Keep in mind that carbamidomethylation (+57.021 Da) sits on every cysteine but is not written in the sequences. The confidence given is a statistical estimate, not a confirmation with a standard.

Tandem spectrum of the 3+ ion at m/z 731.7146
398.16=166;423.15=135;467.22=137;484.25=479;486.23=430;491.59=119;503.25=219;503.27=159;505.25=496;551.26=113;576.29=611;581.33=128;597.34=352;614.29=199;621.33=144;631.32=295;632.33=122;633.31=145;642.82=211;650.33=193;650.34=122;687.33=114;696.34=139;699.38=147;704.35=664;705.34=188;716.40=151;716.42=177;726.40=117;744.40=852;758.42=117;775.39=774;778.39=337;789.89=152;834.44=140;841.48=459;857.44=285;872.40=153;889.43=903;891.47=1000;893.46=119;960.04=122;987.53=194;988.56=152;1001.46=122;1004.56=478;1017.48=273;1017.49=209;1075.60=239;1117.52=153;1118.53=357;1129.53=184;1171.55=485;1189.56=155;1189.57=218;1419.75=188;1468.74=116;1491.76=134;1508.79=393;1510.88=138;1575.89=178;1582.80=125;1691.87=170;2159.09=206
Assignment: IQNQLFFIATQNAQAW[Oxidation]QR
Match confidence: medium, 70%
Precursor neutral mass: 2192.122 Da
Fragment assignments: {"b4": 484.25, "y3": 505.25, "y9-NH3 2+": 551.26, "y4": 576.29, "b5": 597.34, "y11-H2O 2+": 642.82, "y5-NH3": 687.33, "y5": 704.35, "b6-H2O": 726.40, "b6": 744.40, "y6": 775.39, "y13-H2O 2+": 789.89, "y7-NH3": 872.40, "y7": 889.43, "b7": 891.47, "b8-NH3": 987.53, "b8": 1004.56, "y8": 1017.48, "b9": 1075.60, "y9": 1118.53, "y10": 1189.57, "y14-H2O": 1691.87}

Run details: The sample was digested using trypsin. Instrument | timsTOF HT.